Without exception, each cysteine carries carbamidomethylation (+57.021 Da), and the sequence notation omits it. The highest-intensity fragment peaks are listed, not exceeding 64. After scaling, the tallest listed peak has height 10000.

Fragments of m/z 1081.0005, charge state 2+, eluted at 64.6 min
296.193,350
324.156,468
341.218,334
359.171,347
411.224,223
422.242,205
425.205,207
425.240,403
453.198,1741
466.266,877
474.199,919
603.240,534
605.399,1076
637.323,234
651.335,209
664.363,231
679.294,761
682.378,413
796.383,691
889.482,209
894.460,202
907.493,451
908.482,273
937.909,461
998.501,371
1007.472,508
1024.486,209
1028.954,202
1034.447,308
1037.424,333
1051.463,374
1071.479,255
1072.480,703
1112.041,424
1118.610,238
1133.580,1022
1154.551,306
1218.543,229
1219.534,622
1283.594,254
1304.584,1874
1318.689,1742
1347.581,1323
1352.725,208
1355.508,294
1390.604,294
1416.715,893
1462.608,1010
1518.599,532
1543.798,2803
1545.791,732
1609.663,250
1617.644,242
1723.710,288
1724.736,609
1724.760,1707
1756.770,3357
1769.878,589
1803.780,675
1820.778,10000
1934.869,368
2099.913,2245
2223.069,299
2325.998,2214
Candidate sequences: {"INIPNFDEFM(+15.99)QNSEYVGK": 0.99}
Molecular formula: C96H141N23O32S | Precursor mass error: +1.4 ppm | Matched intensity: 43% | Neutral mass: 2159.986 Da
Peak identities:
- b3, 341.22
- internal PNF, 359.17
- y4, 466.27
- internal PNFD, 474.20
- internal PNFDE, 603.24
- y7, 796.38
- y9-CH4SO, 1007.47
- y9, 1071.48
- precursor-NH3²⁺, 1072.48
- y10-CH4SO, 1154.55
- y10, 1218.54
- b10-H2O, 1219.53
- y11-CH4SO, 1283.59
- y11, 1347.58
- y12, 1462.61
- y13, 1609.66
- y14, 1723.71
- y15-CH4SO, 1756.77
- y15, 1820.78

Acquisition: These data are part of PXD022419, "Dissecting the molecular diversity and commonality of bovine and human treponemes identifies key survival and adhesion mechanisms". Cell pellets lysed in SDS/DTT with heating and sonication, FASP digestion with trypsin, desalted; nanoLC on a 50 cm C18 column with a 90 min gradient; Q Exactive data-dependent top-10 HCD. Sample details: organism: Treponema phagedenis; material: cell pellet. enzyme=trypsin. Instrument of acquisition: Q Exactive.